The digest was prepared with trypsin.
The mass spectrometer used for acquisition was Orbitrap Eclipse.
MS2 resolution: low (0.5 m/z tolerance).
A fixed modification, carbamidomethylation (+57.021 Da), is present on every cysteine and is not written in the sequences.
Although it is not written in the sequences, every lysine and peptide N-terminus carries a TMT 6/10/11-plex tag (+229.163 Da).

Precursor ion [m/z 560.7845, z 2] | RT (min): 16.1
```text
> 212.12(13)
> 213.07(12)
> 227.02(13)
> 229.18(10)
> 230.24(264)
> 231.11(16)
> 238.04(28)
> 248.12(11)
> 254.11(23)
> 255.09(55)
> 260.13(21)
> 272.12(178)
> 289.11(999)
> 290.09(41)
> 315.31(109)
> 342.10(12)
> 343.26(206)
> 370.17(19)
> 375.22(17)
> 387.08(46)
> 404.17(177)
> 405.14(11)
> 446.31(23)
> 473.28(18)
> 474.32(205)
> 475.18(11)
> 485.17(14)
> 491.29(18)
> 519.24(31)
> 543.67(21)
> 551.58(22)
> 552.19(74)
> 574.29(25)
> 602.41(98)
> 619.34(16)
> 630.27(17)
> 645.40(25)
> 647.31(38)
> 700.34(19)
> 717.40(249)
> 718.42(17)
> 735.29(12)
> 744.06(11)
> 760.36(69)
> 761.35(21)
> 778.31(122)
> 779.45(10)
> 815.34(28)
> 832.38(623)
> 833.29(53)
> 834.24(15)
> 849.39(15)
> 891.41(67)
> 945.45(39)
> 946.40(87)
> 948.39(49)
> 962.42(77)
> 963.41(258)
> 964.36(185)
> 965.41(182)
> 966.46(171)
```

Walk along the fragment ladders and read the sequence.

The neutral mass is 1119.554 Da for the 2+ precursor at m/z 560.7845.

y ladder, read from the C-terminal end, beginning with water plus a proton (19.018):
y2 289.11: +270.09 = maybe N + R; order not shown
y3 404.17: +115.06 = D
y4 519.24: +115.07 = D
y5 647.31: +128.07 = Q
y6 778.31: +131.00 = M
What remains between the final y ion and the whole peptide (MH+)? 342.25 = L/I with the terminal +229.16

b series | from N-terminus | start H+ (1.007):
b1 343.26: +342.25 = L/I with the terminal +229.16
b2 474.32: +131.06 = M
b3 602.41: +128.09 = Q
b4 717.40: +114.99 = D
b5 832.38: +114.98 = D
b6 946.40: +114.02 = N
Between the last b ion and the whole peptide (MH+ - H2O): 156.15 = R

Answer: the peptide is LMQDDNR, with calculated mass 1119.555 Da. Note that the steps do not separate L from I.

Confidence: secure
What each peak is:
| m/z | ion |
|---|---|
| 289.11 | y2 |
| 404.17 | y3 |
| 519.24 | y4 |
| 260.13 | y4++ |
| 647.31 | y5 |
| 778.31 | y6 |
| 343.26 | b1 |
| 474.32 | b2 |
| 602.41 | b3 |
| 717.40 | b4 |
| 832.38 | b5 |
| 946.40 | b6 |
| 272.12 | y2-NH3 |
| 387.08 | y3-NH3 |
| 760.36 | y6-H2O |
| 815.34 | b5-NH3 |
| 315.31 | a1 |
| 446.31 | a2 |
| 574.29 | a3 |
| 405.14 | y3 iso1 |
| 475.18 | b2 iso1 |
| 718.42 | b4 iso1 |
| 779.45 | y6 iso1 |
| 833.29 | b5 iso1 |